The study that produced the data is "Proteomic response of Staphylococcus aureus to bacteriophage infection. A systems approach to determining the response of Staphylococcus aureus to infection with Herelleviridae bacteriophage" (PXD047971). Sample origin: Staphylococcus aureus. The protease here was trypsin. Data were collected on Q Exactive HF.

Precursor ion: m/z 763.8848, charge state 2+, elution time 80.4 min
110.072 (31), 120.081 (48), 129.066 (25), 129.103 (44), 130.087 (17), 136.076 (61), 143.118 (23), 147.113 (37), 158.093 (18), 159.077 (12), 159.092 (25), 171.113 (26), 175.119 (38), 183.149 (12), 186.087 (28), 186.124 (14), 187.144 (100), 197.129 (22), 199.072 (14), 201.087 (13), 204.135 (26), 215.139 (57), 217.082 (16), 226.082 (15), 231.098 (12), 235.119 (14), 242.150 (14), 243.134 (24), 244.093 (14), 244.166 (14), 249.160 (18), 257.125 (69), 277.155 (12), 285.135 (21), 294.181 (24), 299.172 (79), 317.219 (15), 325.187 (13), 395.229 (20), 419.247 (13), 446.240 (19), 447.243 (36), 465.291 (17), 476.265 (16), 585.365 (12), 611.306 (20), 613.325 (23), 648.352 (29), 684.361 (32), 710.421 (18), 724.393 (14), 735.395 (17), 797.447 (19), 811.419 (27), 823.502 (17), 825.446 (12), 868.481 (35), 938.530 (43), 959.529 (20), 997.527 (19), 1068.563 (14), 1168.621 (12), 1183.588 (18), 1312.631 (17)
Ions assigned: 175.119 (y1 +R); 476.265 (y4 +AMV); 613.325 (y5 +H); 684.361 (y6 +A); 797.447 (y7 +L); 868.481 (y8 +A); 997.527 (y9 +E); 1068.563 (y10 +A); 1183.588 (y11 +D); 1312.631 (y12 +E); 215.139 (b2 +TL); 158.093 (y1-17); 197.129 (b2-18); 187.144 (a2); 110.072 (imm H)
Likeliest peptide: TLEDAEALAHAMVR
ID confidence: 0.99
Close rivals: none close
Chemical formula: C64H107N19O22S; Calculated mass: 1525.7559 Da; Precursor mass error: -0.5 ppm; Share of listed intensity explained: 29%; Bonds covered: 10 of 13; Protein's organism: Staphylococcus aureus; Residues whose order the peaks leave open: T1-L2, A11-V13